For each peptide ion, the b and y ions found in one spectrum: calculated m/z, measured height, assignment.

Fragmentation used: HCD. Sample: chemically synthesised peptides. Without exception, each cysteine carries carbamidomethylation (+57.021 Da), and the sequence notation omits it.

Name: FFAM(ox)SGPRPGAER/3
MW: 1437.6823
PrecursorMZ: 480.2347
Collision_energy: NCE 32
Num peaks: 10
175.119 16 y1
295.144 12 b2
366.181 3 b3
391.717 3 y7^2
420.228 9 y8^2
463.744 19 y9^2
529.273 9 y5
537.261 21 y10^2
572.780 100 y11^2
646.314 42 y12^2

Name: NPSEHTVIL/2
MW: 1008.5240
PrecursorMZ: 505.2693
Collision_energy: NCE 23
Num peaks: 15
132.102 41 y1
212.103 7 b2
245.186 64 y2
333.646 6 b6^2
383.180 50 b7^2
439.722 72 b8^2
448.248 33 y8^2
565.237 3 b5
582.361 2 y5
666.284 10 b6
711.404 3 y6
765.353 100 b7
798.436 10 y7
878.437 44 b8
895.488 3 y8

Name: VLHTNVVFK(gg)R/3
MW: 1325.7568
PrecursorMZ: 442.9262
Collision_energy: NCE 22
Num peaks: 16
175.119 3 y1
213.160 1 b2
282.666 8 y3^2
283.158 3 b5^2
332.200 6 y4^2
332.692 11 b6^2
350.219 1 b3
382.227 4 b7^2
417.257 10 y2
557.809 10 y8^2
564.325 100 y3
565.309 38 b5
614.352 3 y9^2
663.394 19 y4
664.378 72 b6
763.446 6 b7